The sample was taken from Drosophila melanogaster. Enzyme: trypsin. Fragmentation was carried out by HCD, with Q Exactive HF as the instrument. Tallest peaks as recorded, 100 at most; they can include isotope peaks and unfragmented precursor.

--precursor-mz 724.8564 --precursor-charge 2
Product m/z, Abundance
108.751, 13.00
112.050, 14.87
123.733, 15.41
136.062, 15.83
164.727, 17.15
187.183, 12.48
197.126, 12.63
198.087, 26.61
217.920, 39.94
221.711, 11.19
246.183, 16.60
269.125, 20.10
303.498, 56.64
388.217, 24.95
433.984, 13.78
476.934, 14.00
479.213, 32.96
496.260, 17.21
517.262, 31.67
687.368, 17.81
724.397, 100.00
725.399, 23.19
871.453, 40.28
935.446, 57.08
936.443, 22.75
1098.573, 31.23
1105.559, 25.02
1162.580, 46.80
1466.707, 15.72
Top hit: GASAGGLTM[Oxidation]AVEGPSK (confidence 0.90)
Modified residues: oxidation on M9
Formula: C59H101N17O23S
Calculated mass: 1447.6977 Da
Precursor mass error: +0.4 ppm
Intensity explained: 46%
Bond coverage: 6 of 15
Precursor neutral mass: 1447.698 Da
Residues the ladder does not order: G1-A4, G6-L7, T8-M9, A10-V11, G13-K16
Fragment ions:
b3-18 198.087
b4-18 269.125
y4 388.217
b7-18 496.260
y5 517.262
y7 687.368
y9-64 871.453
y9 935.446
y9 M+1 936.443
y12-64 1098.573
y11 1105.559
y12 1162.580